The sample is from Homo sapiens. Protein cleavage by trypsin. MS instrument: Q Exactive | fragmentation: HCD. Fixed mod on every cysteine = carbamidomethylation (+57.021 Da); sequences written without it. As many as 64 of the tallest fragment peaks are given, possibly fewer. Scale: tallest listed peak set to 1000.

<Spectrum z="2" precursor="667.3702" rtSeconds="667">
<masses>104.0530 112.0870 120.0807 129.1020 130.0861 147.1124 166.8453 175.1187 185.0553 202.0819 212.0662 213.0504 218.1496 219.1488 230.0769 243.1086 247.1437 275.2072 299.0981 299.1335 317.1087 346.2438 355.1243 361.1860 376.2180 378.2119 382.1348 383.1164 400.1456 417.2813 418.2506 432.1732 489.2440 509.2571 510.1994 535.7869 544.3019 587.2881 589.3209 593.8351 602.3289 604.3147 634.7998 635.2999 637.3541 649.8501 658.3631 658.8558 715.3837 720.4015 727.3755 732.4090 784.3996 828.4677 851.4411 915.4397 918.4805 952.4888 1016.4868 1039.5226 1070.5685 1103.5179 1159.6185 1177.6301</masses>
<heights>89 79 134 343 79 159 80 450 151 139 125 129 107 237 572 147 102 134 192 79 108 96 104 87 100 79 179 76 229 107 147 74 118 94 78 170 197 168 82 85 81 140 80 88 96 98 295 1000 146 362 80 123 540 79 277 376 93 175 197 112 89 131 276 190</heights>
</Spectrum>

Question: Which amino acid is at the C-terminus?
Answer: That is arginine (R).

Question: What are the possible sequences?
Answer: FVNQLKGESRR - confident

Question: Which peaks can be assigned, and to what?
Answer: 658.8558 prec-NH3 2+; 175.1187 y1; 658.3631 prec-H2O 2+; 1159.6185 b10; 219.1488 a2; 544.3019 y9 2+; 535.7869 y9-NH3 2+; 587.2881 y5-NH3; 418.2506 y3; 715.3837 y6-NH3; 604.3147 y5; 120.0807 F immonium; 732.4090 y6; 489.2440 b4; 247.1437 b2; 1070.5685 y9-NH3; 361.1860 b3; 593.8351 y10 2+; 602.3289 b5; 112.0870 R-NH3 immonium; 828.4677 y7-NH3
Likely interfering peptide: DNSTMGYM(ox)AAKK (2+), giving 147.1124 y1; 230.0769 b2; 275.2072 y2; 317.1087 b3; 346.2438 y3; 417.2813 y4; 727.3755 y6; 784.3996 y7; 915.4397 y8; 1016.4868 y9; 1103.5179 y10